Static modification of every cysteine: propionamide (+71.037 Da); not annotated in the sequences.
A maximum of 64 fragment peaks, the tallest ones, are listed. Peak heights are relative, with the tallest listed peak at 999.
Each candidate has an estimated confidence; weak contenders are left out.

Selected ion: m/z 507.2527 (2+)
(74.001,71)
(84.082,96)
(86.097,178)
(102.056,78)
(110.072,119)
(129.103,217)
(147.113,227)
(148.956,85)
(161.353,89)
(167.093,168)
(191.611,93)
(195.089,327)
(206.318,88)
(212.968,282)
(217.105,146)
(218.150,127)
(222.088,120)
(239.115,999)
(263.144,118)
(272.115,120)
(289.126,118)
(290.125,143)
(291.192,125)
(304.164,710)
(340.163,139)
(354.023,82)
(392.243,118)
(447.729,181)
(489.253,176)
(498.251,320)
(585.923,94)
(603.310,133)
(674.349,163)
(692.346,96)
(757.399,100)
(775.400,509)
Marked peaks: 304.164 -> y2+; 603.310 -> y5+; 674.349 -> y6+; 775.400 -> y7+; 239.115 -> b2+; 340.163 -> b3+; 447.729 -> y8-H2O++; 692.346 -> b7-H2O+; 498.251 -> parent-H2O++; 86.097 -> immonium L/I; 102.056 -> immonium E; 110.072 -> immonium H
Sequence: THTAALDER - 99%
PTMs: none; Formula: C41H68N14O16; Calculated monoisotopic mass: 1012.4938 Da; Error: -2.9 ppm; Explained intensity: 52%; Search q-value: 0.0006; Protein's organism: Bos taurus; Precursor neutral mass: 1012.491 Da; Order not shown by the fragments: T1-H2, A5-D7, E8-R9

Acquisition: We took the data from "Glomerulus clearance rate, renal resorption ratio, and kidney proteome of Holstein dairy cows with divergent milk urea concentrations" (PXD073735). The material is from Bos taurus. Conditions of this sample: strain: German Holstein; material: kidney cortex and medulla; medium: total mixed ration, 15% crude protein. Protease for the digest: trypsin. Instrument: Q Exactive HF.